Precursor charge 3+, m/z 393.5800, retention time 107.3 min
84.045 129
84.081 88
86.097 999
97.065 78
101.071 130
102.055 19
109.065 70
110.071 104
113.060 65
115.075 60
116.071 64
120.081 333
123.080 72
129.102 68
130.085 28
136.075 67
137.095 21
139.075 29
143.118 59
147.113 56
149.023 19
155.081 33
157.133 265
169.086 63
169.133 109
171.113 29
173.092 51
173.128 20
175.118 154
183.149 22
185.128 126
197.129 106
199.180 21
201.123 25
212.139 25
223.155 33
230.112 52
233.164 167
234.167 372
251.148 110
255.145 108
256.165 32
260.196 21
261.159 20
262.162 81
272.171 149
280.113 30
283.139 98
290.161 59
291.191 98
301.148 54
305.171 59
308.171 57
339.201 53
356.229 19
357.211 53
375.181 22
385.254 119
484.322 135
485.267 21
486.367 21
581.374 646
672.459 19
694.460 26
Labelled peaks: 86.097 = Imm-L/I, 581.374 = y5, 157.133 = a2, 175.118 = y1, 272.171 = y2, 484.322 = y4, 101.071 = Imm-Q, 84.045 = Imm-Q-NH3, 185.128 = b2, 385.254 = y3, 169.133 = int PV-CO, 255.145 = y2-NH3, 197.129 = int PV, 291.191 = y5²⁺, 283.139 = int ATQ-H2O, 301.148 = int ATQ, 339.201 = b4-H2O, 357.211 = b4, 230.112 = int TQ, 173.092 = int AT, 155.081 = int AT-H2O, 256.165 = b3, 694.460 = y6, 485.267 = b5
Match: ALATQLPVIPR
Conf.: very strong, 99%
Modifications: none
Elemental formula: C54H95N15O14
Precursor error: -0.1 ppm
Explained intensity: 59%
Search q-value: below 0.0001
From protein: Oxaloacetate tautomerase Fahd2a, mitochondrial (Fahd2a, Q3TC72)
Species: Mus musculus
Order not shown by the fragments: A1-L2

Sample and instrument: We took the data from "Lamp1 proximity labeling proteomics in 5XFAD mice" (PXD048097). The sample originates from Mus musculus. Sample conditions: treatment: proximity labeling with Lamp1 bait. The proteins underwent trypsin digestion. The instrument in this experiment was Q Exactive; ions were fragmented by HCD.